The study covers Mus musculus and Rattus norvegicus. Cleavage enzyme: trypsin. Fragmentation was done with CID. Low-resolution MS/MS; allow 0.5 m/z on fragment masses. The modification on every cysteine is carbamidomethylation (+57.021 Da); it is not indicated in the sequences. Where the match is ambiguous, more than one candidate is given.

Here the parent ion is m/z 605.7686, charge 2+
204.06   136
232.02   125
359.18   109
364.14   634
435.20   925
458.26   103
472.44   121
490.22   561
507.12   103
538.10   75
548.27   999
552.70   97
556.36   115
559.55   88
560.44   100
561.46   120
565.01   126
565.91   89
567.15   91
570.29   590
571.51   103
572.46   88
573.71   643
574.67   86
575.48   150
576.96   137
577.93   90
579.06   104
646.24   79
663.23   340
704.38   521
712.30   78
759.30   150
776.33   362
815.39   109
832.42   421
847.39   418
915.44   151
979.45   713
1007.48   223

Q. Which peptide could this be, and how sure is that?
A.
- ACM(+15.99)QK(+27.99)LACGK - 90%

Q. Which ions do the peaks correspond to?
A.
204.06	a2+ or y2+
232.02	b2+
364.14	y3+
435.20	y4+
490.22	y8++ or b4-NH3+
507.12	b4+
548.27	y5+
570.29	y9++
646.24	b5-NH3+
663.23	b5+
704.38	y6+
759.30	b6-NH3+
776.33	b6+
815.39	y7-NH3+
832.42	y7+
847.39	b7+
979.45	y8+
1007.48	b8+

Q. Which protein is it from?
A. Noelin (Olfm1, O88998, Mus musculus), residues 220 to 229; it is shared, with other genes numbering 1.

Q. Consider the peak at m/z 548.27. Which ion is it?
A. The ion y5+ accounts for m/z 548.27: the last 5 residues (LACGK), charge 1+.

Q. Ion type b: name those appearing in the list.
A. b2, b4, b5, b6, b7 and b8.